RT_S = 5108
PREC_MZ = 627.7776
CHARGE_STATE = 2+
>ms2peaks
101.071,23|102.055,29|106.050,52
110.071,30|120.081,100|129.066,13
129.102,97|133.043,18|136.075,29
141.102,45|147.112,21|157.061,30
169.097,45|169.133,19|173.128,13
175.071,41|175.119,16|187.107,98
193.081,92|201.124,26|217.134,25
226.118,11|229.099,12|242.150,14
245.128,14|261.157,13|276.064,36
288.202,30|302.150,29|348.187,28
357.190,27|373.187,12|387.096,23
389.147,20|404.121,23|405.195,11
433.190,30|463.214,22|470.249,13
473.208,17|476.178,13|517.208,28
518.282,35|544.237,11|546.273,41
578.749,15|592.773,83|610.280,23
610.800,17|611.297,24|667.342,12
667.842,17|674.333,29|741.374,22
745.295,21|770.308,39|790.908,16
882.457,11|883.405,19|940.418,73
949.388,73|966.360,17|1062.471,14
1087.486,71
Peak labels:
| m/z | ion |
|---|---|
| 106.050 | y1 +S |
| 193.081 | y2 +S |
| 302.150 | b3 +FGP |
| 433.190 | b4 +M |
| 546.273 | b5 +I |
| 674.333 | b6 +Q |
| 949.388 | b8 +C[+57.0215]D |
| 1062.471 | b9 +L |
| 175.071 | y2-H2O |
| 405.195 | a4 |
| 518.282 | a5 |
| 373.187 | int MIQ |
| 389.147 | int C[+57.0215]DL |
| 404.121 | int QC[+57.0215]D |
| 476.178 | int C[+57.0215]DLS |
| 517.208 | int IQC[+57.0215]D |
| 745.295 | int PMIQC[+57.0215]D |
| 101.071 | immonium Q |
| 120.081 | immonium F |
| 133.043 | immonium C(cam) |
Peptide: FGPMIQC[+57.0215]DLSS - 0.99
Precursor mass error: -1.1 ppm
Matched intensity: 36%
Order taken from the database: F1-P3, C7-D8

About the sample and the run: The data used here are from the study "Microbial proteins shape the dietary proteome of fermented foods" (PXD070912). Enzyme: trypsin. Peptides were fragmented with HCD and the spectra were recorded on Orbitrap Exploris 480.